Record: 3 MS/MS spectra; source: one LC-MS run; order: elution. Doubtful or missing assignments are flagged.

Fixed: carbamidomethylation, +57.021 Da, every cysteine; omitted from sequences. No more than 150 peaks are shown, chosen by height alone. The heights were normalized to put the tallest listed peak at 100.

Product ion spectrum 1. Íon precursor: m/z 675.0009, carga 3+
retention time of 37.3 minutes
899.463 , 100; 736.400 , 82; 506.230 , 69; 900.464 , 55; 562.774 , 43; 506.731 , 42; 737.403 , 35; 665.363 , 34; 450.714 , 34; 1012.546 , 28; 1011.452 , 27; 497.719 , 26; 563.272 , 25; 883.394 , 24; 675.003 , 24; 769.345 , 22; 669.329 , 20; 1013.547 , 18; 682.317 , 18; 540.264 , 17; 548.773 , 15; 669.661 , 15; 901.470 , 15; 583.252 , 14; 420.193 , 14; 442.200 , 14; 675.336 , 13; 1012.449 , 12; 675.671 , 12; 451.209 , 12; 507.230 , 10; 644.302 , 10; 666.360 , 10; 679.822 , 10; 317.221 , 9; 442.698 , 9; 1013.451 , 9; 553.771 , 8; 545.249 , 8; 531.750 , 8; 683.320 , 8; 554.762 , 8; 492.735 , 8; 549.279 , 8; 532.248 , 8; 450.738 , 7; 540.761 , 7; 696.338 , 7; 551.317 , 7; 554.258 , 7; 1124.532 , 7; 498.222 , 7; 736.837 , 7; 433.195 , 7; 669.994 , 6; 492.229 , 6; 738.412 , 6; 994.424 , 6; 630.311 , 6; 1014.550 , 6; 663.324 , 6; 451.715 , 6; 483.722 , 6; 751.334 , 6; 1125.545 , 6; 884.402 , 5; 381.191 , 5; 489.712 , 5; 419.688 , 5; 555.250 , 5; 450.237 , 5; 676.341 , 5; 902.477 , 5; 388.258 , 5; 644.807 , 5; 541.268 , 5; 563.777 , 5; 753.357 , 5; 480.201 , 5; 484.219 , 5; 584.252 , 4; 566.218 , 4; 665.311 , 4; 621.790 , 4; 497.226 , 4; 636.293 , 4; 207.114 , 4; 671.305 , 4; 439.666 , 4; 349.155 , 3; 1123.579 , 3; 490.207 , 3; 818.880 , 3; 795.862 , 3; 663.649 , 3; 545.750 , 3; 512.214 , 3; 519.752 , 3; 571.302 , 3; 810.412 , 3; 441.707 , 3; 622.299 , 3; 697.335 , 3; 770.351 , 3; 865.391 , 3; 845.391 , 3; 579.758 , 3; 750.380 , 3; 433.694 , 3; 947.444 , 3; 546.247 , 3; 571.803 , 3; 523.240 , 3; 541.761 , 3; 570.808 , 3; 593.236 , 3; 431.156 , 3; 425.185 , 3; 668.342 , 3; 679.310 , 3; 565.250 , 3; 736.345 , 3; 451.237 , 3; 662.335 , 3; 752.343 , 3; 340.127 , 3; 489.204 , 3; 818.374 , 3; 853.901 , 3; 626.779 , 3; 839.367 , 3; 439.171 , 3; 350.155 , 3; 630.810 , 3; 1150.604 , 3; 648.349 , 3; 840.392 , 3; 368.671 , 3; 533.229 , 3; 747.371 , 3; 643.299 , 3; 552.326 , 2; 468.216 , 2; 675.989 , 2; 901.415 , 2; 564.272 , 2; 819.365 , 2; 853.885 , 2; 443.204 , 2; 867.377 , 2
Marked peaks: 317.22 -> y_3, 388.26 -> y_4, 551.32 -> y_5, 665.36 -> y_6, 736.40 -> y_7, 899.46 -> y_8, 450.24 -> y_8^2+, 1012.55 -> y_9, 570.81 -> y_10^2+, 468.22 -> b_4, 583.25 -> b_5, 682.32 -> b_6, 769.35 -> b_7, 883.39 -> b_8, 442.20 -> b_8^2+, 1011.45 -> b_9, 506.23 -> b_9^2+, 1124.53 -> b_10, 562.77 -> b_10^2+, 644.30 -> b_11^2+, 679.82 -> b_12^2+, 736.84 -> b_13^2+, 818.37 -> b_14^2+, 853.90 -> b_15^2+, 1123.58 -> y_10-NH3, 662.34 -> y_12-H2O^2+, 566.22 -> b_5-NH3, 751.33 -> b_7-H2O, 865.39 -> b_8-H2O, 433.20 -> b_8-H2O^2+, 994.42 -> b_9-NH3, 497.23 -> b_9-H2O^2+, 497.72 -> b_9-NH3^2+, 553.77 -> b_10-H2O^2+, 554.26 -> b_10-NH3^2+, 671.31 -> b_12-NH3^2+, 845.39 -> b_15-NH3^2+, 555.25 -> a_5, 669.33 -> prec-NH3^3+, 675.00 -> prec^3+, 340.13 -> int. DH(ox)A, 512.21 -> int. YANY, 433.69 -> b_8-H2O^2+ isotope, 442.70 -> b_8^2+ isotope, 498.22 -> b_9-NH3^2+ isotope, 506.73 -> b_9^2+ isotope, 507.23 -> b_9^2+ 2nd isotope, 554.76 -> b_10-NH3^2+ isotope, 563.27 -> b_10^2+ isotope, 563.78 -> b_10^2+ 2nd isotope, 584.25 -> b_5 isotope, 644.81 -> b_11^2+ isotope, 666.36 -> y_6 isotope, 669.66 -> prec-NH3^3+ isotope, 669.99 -> prec-NH3^3+ 2nd isotope, 675.34 -> prec^3+ isotope, 675.67 -> prec^3+ 2nd isotope, 683.32 -> b_6 isotope, 737.40 -> y_7 isotope, 738.41 -> y_7 2nd isotope, 752.34 -> b_7-H2O isotope, 770.35 -> b_7 isotope, 818.88 -> b_14^2+ isotope, 884.40 -> b_8 isotope, 900.46 -> y_8 isotope, 901.47 -> y_8 2nd isotope, 902.48 -> y_8 3rd isotope, 1012.45 -> b_9 isotope, 1013.45 -> b_9 2nd isotope, 1013.55 -> y_9 isotope, 1014.55 -> y_9 2nd isotope, 1125.55 -> b_10 isotope
Proposed peptide: KDH(ox)ADVSNQLYANYAIGK
Confidence: tentative, 55%
Not ruled out: none

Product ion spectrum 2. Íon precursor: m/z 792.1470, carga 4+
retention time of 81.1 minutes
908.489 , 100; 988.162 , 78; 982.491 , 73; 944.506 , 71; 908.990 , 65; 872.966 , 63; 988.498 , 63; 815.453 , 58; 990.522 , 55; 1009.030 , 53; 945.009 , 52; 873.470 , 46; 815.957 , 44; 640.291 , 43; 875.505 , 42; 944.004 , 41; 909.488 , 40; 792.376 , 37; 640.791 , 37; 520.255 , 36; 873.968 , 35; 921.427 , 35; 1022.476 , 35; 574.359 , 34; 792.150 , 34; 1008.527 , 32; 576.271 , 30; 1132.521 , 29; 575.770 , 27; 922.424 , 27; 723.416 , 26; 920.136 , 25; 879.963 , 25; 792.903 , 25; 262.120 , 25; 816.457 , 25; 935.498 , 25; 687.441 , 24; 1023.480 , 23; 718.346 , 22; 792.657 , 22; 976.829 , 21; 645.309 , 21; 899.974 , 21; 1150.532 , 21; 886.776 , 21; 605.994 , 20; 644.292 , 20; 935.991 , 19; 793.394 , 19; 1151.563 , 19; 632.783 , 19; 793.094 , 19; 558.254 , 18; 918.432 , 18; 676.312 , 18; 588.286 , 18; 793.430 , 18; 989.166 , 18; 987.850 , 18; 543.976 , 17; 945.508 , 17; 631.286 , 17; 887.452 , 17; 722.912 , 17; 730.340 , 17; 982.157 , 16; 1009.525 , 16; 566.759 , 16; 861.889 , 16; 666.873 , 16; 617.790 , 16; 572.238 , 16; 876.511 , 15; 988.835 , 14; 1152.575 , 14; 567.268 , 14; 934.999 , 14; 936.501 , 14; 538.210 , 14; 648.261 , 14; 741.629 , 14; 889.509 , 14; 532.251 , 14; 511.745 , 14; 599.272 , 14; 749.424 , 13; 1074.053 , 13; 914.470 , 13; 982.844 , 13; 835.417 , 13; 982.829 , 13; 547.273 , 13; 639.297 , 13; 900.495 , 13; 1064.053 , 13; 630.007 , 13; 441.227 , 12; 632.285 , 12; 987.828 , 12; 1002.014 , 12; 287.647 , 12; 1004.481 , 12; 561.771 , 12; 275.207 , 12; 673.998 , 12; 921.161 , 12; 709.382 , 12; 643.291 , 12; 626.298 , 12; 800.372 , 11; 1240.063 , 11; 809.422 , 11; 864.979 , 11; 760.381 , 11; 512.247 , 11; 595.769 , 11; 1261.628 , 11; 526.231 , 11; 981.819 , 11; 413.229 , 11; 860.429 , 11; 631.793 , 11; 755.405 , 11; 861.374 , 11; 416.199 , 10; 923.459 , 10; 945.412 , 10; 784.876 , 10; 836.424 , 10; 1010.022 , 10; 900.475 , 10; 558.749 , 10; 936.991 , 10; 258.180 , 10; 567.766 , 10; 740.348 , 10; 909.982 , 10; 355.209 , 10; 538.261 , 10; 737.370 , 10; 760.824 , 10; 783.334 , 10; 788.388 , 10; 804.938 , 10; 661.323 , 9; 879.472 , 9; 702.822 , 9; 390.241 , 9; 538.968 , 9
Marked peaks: 275.21 -> y_2, 390.24 -> y_3, 574.36 -> y_5, 687.44 -> y_6, 875.51 -> y_8, 990.52 -> y_9, 722.91 -> y_13^2+, 815.45 -> y_15^2+, 543.98 -> y_15^3+, 872.97 -> y_16^2+, 908.49 -> y_17^2+, 605.99 -> y_17^3+, 944.00 -> y_18^2+, 1008.53 -> y_19^2+, 886.78 -> y_24^3+, 987.83 -> y_27^3+, 262.12 -> b_3, 645.31 -> b_6, 921.43 -> b_8, 1022.48 -> b_9, 511.75 -> b_9^2+, 1150.53 -> b_10, 575.77 -> b_10^2+, 640.29 -> b_11^2+, 861.37 -> b_16^2+, 1240.06 -> b_23^2+, 258.18 -> y_2-NH3, 749.42 -> y_14-H2O^2+, 899.97 -> y_17-NH3^2+, 935.00 -> y_18-H2O^2+, 935.50 -> y_18-NH3^2+, 1064.05 -> y_20-NH3^2+, 1132.52 -> b_10-H2O, 566.76 -> b_10-H2O^2+, 631.29 -> b_11-H2O^2+, 702.82 -> b_13-NH3^2+, 792.15 -> prec^4+, 441.23 -> int. GFVH, 512.25 -> b_9^2+ isotope, 576.27 -> b_10^2+ isotope, 631.79 -> b_11-H2O^2+ isotope, 640.79 -> b_11^2+ isotope, 723.42 -> y_13^2+ isotope, 815.96 -> y_15^2+ isotope, 816.46 -> y_15^2+ 2nd isotope, 873.47 -> y_16^2+ isotope, 873.97 -> y_16^2+ 2nd isotope, 876.51 -> y_8 isotope, 900.48 -> y_17-NH3^2+ isotope, 908.99 -> y_17^2+ isotope, 909.49 -> y_17^2+ 2nd isotope, 909.98 -> y_17^2+ 3rd isotope, 922.42 -> b_8 isotope, 935.99 -> y_18-NH3^2+ isotope, 936.50 -> y_18-NH3^2+ 2nd isotope, 944.51 -> y_18^2+ isotope, 945.01 -> y_18^2+ 2nd isotope, 945.51 -> y_18^2+ 3rd isotope, 1009.03 -> y_19^2+ isotope, 1009.53 -> y_19^2+ 2nd isotope, 1010.02 -> y_19^2+ 3rd isotope, 1023.48 -> b_9 isotope
Proposed peptide: GFGFVHFETQEAADNAINKVN(deam)GMLLADKK
Confidence: confident, 98%
Not ruled out: none
Elemental formula: C141H217N37O44S
Order not shown by the fragments: G1-F2, F4-V5, F7-E8, N15-A16, I17-V20, G22-M23, L25-A26

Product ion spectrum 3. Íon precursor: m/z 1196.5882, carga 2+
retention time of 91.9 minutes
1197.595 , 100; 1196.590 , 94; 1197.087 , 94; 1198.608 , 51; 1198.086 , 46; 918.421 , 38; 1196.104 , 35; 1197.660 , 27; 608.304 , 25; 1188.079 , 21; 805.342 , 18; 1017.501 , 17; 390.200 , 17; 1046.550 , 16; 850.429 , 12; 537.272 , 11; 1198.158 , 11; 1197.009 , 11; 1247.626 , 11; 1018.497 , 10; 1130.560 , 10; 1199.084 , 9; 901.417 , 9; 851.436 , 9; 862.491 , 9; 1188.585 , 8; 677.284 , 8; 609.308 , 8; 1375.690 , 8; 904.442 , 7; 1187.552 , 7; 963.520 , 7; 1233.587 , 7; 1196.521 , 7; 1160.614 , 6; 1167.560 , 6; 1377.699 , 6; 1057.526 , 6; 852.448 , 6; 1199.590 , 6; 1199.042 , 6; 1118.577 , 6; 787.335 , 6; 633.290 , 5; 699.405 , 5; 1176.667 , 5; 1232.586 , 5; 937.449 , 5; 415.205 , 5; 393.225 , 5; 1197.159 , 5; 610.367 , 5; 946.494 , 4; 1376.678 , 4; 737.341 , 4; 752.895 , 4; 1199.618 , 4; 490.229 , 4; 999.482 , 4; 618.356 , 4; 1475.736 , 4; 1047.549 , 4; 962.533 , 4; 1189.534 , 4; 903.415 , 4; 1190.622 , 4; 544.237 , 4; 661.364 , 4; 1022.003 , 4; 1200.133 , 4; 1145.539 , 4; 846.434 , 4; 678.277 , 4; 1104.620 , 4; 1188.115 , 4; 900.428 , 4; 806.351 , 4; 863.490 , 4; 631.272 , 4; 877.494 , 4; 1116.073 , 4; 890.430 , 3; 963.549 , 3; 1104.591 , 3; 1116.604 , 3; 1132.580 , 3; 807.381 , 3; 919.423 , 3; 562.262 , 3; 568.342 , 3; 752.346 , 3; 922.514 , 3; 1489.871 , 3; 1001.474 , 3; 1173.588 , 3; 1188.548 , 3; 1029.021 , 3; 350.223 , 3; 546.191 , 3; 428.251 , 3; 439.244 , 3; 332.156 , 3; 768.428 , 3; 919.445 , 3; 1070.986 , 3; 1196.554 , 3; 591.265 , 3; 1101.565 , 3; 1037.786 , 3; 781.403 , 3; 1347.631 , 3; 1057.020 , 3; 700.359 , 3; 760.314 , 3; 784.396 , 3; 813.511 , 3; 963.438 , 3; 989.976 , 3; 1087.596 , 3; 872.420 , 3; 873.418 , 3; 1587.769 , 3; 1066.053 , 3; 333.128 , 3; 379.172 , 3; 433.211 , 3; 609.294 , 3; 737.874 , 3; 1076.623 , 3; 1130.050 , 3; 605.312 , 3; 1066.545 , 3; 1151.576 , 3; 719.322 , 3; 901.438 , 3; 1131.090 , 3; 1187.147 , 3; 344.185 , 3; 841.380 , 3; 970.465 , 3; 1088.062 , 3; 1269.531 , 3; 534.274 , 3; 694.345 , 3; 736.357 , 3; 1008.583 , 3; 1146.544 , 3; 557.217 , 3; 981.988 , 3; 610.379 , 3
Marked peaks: 390.20 -> y_4, 537.27 -> y_5, 608.30 -> y_6, 737.34 -> y_7, 850.43 -> y_8, 1046.55 -> y_10, 1160.61 -> y_11, 1247.63 -> y_12, 1375.69 -> y_13, 737.87 -> y_14^2+, 433.21 -> b_4, 562.26 -> b_5, 677.28 -> b_6, 805.34 -> b_7, 918.42 -> b_8, 1017.50 -> b_9, 1145.54 -> b_10, 1232.59 -> b_11, 415.21 -> b_4-H2O, 544.24 -> b_5-H2O, 787.34 -> b_7-H2O, 900.43 -> b_8-H2O, 901.42 -> b_8-NH3, 999.48 -> b_9-H2O, 890.43 -> a_8, 1188.08 -> prec-NH3^2+, 1196.59 -> prec^2+, 344.19 -> int. TLE, 428.25 -> int. IVQS, 609.31 -> y_6 isotope, 806.35 -> b_7 isotope, 851.44 -> y_8 isotope, 901.44 -> b_8-H2O isotope, 919.42 -> b_8 isotope, 1018.50 -> b_9 isotope, 1047.55 -> y_10 isotope, 1146.54 -> b_10 isotope, 1188.59 -> prec-NH3^2+ isotope, 1197.09 -> prec^2+ isotope, 1197.60 -> prec^2+ 2nd isotope, 1233.59 -> b_11 isotope
Proposed peptide: SMTLEDQIVQSNPVLEAFGN(deam)AK
Confidence: fairly confident, 90%
Not ruled out: none
Elemental formula: C103H166N26O37S
Order not shown by the fragments: S1-L4, P13-V14, G19-K22

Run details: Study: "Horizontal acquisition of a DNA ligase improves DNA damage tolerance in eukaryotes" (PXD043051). Taxon: Adineta vaga. Sample conditions: material: whole animal soluble protein extract. The protease used was trypsin. The instrument was timsTOF Pro.